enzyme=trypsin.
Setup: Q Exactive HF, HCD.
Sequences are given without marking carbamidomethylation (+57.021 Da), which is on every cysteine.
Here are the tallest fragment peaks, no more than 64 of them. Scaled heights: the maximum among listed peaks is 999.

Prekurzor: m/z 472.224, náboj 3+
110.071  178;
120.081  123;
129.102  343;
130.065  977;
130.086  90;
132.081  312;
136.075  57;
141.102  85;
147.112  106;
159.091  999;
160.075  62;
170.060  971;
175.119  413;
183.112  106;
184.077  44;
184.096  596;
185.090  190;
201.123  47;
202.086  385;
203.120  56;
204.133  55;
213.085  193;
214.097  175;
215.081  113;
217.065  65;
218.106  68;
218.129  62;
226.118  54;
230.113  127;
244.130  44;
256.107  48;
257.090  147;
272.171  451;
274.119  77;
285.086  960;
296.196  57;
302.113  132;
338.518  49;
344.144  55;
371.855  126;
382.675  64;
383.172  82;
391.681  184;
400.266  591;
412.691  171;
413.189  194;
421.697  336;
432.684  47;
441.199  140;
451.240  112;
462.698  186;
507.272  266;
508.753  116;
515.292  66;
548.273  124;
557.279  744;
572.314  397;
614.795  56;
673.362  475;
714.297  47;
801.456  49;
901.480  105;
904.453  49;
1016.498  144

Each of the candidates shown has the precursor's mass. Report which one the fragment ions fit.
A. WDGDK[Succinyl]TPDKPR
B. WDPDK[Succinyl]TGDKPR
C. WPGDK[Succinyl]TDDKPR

Answer: B
Matches (b and y ions) = 7 for A, 13 for B and 5 for C.

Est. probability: 99%
Annotation:
159.091	Imm-W
557.279	y9²⁺
400.266	y3
673.362	y6
272.171	y2
175.119	y1
572.314	y5
1016.498	y8
441.199	PDK[Succinyl] internal
302.113	b2
371.855	y9³⁺
548.273	y9-H2O²⁺
508.753	y8²⁺
451.240	y7²⁺
901.480	y7
274.119	a2
515.292	y4
614.795	y10²⁺
714.297	PDK[Succinyl]TGD internal